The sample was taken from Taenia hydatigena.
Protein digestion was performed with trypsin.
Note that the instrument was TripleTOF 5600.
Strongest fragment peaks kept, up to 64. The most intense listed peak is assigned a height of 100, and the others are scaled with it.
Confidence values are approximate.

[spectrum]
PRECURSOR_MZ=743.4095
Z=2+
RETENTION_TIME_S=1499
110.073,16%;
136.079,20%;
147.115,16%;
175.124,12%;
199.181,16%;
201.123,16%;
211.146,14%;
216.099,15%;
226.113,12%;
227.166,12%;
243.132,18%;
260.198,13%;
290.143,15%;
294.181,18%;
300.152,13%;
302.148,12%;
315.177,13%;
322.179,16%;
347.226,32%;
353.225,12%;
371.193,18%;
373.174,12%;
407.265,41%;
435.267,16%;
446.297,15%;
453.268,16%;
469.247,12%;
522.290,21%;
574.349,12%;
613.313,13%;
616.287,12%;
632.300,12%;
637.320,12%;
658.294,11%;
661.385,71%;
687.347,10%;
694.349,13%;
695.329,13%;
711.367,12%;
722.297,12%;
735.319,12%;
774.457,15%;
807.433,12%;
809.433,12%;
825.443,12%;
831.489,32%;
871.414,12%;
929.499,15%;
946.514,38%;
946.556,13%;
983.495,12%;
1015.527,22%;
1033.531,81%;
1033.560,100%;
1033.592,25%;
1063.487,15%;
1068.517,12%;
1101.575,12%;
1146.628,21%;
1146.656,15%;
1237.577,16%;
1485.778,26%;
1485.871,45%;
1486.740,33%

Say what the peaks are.
147.115,y1
201.123,int(IS)
260.198,y2
322.179,b3-H2O
347.226,y3
435.267,b4-H2O
446.297,y4
453.268,b4
522.290,b5-H2O
574.349,y5
637.320,b6-H2O
661.385,y6
694.349,b7-H2O
774.457,y7
807.433,b8-H2O
825.443,b8
831.489,y8
929.499,y9-NH3
946.514,y9
1015.527,y10-H2O
1033.560,y10
1146.628,y11

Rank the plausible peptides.
EPLISDGISQVSIK
ID confidence: near certain, 98%

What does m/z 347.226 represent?
That peak, m/z 347.226, is y3: the last 3 residues (SIK), charge 1+.

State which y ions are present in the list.
y1, y2, y3, y4, y5, y6, y7, y8, y9, y10 and y11.

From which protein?
Basement membrane-specific heparan sulfate proteoglycan core protein (TcWFU_005152, A0ABR4QRE0, Taenia crassiceps), residues 1440 to 1453.

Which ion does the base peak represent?
m/z 1033.560 is y10: the last 10 residues (SDGISQVSIK), charge 1+.